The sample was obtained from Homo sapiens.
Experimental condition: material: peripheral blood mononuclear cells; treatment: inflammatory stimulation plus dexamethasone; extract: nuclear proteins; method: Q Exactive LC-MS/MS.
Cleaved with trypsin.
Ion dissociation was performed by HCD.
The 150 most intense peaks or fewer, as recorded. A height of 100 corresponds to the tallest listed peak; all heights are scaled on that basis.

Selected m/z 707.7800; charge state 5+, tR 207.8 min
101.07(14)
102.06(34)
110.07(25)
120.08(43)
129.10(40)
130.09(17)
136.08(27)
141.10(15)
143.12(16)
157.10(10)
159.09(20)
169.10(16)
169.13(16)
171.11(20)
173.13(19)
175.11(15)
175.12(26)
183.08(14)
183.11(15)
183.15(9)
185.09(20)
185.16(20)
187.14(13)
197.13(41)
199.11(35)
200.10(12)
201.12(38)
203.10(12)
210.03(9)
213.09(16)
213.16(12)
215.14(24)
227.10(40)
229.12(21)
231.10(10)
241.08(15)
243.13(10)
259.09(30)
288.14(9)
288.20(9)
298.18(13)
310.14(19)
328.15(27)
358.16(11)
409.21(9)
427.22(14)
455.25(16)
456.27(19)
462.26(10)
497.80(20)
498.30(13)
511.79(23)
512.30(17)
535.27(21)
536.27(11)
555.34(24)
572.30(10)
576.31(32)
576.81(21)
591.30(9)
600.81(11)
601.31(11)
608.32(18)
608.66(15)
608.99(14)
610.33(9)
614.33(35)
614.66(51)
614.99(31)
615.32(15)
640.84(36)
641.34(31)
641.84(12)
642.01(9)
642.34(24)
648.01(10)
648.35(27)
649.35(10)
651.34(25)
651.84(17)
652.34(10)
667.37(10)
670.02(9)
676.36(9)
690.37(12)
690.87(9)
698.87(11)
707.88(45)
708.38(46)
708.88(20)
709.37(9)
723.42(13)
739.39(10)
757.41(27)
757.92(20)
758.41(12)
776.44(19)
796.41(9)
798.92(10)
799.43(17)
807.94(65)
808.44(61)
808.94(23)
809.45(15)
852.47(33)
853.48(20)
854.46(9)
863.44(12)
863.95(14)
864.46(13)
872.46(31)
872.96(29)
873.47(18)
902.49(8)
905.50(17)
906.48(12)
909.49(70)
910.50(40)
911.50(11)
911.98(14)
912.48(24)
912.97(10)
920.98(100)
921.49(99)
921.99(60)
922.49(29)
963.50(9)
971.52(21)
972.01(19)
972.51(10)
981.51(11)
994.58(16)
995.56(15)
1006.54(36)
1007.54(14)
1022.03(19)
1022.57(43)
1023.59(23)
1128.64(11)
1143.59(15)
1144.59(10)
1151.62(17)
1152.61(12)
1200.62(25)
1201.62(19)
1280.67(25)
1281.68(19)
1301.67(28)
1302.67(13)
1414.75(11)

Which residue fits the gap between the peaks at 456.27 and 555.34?
The difference is 99.07, which corresponds to valine (V), residue mass 99.07.

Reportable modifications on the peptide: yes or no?
Yes, the peptide is modified: carbamidomethylation on C28.

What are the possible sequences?
1. LWRVPAEGLEEVLTTPETVLTGHTEKIC(cam)SLR - 99%

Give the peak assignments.
ion	m/z
immonium E	102.06
immonium H	110.07
PA-CO internal	141.10
GL-CO internal	143.12
immonium W	159.09
PA internal	169.10
VP-CO internal	169.13
GL internal	171.11
TV-CO internal	173.13
y1	175.12
TV-H2O internal	183.11
TT-H2O internal	185.09
VL-CO internal	185.16
LT-CO internal	187.14
VP internal	197.13
TP internal	199.11
TV internal	201.12
TT internal	203.10
ET-H2O internal	213.09
VL internal	213.16
LT internal	215.14
PE internal	227.10
EV internal	229.12
ET internal	231.10
EE-H2O internal	241.08
LE internal	243.13
EE internal	259.09
y2	288.20
TPE-H2O internal	310.14
TPE internal	328.15
EEV internal	358.16
PETV internal	427.22
b8(2+)	455.25
b3	456.27
b9(2+)	511.79
b9(2+) 13C	512.30
y4	535.27
y4 13C	536.27
b4	555.34
y9(2+)	572.30
b10(2+)	576.31
b10(2+) 13C	576.81
y10(2+)	600.81
y10(2+) 13C	601.31
y16(3+)	614.33
y16(3+) 13C	614.66
y16(3+) 13C2	614.99
y16(3+) 13C3	615.32
b11(2+)	640.84
b11(2+) 13C	641.34
b11(2+) 13C2	641.84
y17(3+)	648.01
y5	648.35
y5 13C	649.35
y11(2+)	651.34
y11(2+) 13C	651.84
y11(2+) 13C2	652.34
b12(2+)	690.37
b12(2+) 13C	690.87
y12-H2O(2+)	698.87
b6	723.42
y13(2+)	757.41
y13(2+) 13C	757.92
y13(2+) 13C2	758.41
y6	776.44
y14(2+)	807.94
y14(2+) 13C	808.44
y14(2+) 13C2	808.94
y14(2+) 13C3	809.45
b7	852.47
b7 13C	853.48
y15-H2O(2+)	863.44
y15-H2O(2+) 13C	863.95
y15(2+)	872.46
y15(2+) 13C	872.96
y15(2+) 13C2	873.47
y7	905.50
b8	909.49
b8 13C	910.50
b8 13C2	911.50
y16-H2O(2+)	911.98
y16-H2O(2+) 13C	912.48
y16(2+)	920.98
y16(2+) 13C	921.49
y16(2+) 13C2	921.99
y16(2+) 13C3	922.49
a9	994.58
y8	1006.54
y8 13C	1007.54
y18(2+)	1022.03
b9	1022.57
y9	1143.59
y9 13C	1144.59
b10	1151.62
y10	1200.62
y10 13C	1201.62
b11	1280.67
b11 13C	1281.68
y11	1301.67
y11 13C	1302.67
y12	1414.75